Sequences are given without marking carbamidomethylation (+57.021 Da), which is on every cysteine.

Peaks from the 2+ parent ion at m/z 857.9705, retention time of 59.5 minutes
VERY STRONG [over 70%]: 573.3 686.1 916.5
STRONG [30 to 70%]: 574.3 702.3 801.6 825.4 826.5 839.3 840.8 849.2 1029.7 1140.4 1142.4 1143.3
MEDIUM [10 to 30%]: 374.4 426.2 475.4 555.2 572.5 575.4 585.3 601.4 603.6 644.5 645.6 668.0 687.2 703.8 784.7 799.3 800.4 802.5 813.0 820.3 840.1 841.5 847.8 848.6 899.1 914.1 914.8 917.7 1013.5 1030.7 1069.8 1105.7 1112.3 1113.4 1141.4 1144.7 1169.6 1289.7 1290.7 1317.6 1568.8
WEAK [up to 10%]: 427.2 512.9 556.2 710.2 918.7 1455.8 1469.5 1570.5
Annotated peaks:
  374.4 y3+ +NLK
  475.4 y4+ +T
  603.6 y5+ +K
  702.3 y6+ +V
  801.6 y7+ +V
  916.5 y8+ +D
  1029.7 y9+ +L
  1142.4 y10+ +L
  1289.7 y11+ +F
  645.6 y11++
  710.2 y12++ +E
  426.2 b5+
  573.3 b6+ +F
  686.1 b7+ +L
  799.3 b8+ +L
  1013.5 b10+ +DV
  1455.8 b14+
  1568.8 b15+ +L
  585.3 y5-H2O+
  555.2 b6-H2O+
  849.2 precursor-H2O++
  427.2 b5+ 13C
  574.3 b6+ 13C
  687.2 b7+ 13C
  802.5 y7+ 13C
  917.7 y8+ 13C
  1030.7 y9+ 13C
  1290.7 y11+ 13C
Hits:
* [Gln->pyro-Glu]-QGGAEFLLDVVKTNLK, confident
Mods: cyclisation to pyroglutamate on the N-terminus
Chemical formula: C78H127N19O24
Mass error: -2.1 ppm
Intensity explained: 57%
Taxon: Trypanosoma brucei
Neutral mass: 1713.926 Da

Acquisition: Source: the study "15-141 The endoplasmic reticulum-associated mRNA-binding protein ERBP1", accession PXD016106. The sample under study is from Trypanosoma brucei. The sample: material: bloodstream-form cells, affinity-purified protein complexes; extract: tandem affinity purification eluate. For digestion, trypsin was used. These are CID spectra acquired on LTQ Orbitrap. The fragment scans are low resolution (about ±0.5 m/z).